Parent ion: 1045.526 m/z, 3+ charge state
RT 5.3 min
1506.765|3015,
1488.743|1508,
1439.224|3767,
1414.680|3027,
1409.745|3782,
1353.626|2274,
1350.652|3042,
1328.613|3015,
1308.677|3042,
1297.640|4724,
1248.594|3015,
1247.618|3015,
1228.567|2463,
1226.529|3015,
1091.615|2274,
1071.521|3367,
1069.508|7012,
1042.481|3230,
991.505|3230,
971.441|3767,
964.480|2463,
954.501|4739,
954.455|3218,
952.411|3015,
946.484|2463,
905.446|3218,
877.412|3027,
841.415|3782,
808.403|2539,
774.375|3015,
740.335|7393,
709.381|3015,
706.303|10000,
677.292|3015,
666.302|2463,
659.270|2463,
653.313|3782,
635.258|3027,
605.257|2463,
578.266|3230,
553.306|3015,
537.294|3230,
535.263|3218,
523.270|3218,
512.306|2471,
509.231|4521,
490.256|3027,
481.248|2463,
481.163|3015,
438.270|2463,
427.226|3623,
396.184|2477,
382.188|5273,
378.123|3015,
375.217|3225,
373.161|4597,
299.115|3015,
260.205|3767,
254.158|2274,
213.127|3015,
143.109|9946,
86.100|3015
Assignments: 375.217 y3 | 490.256 y4 | 653.313 y5 | 740.335 y6 | 1069.508 y9 | 535.263 y9^2 | 1506.765 y13 | 1439.224 y26^2 | 635.258 b5 | 706.303 b6 | 1228.567 b11 | 1414.680 b13 | 1488.743 y13-H2O | 438.270 internal-PLNL
Assignment: (+57.02)-LSDFDAIASNHVSITPLNLDLTSYDDLK
ID confidence: 0.30
Runners-up: none of these, 0.70

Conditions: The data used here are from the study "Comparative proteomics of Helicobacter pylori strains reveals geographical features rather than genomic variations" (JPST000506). Protease: trypsin.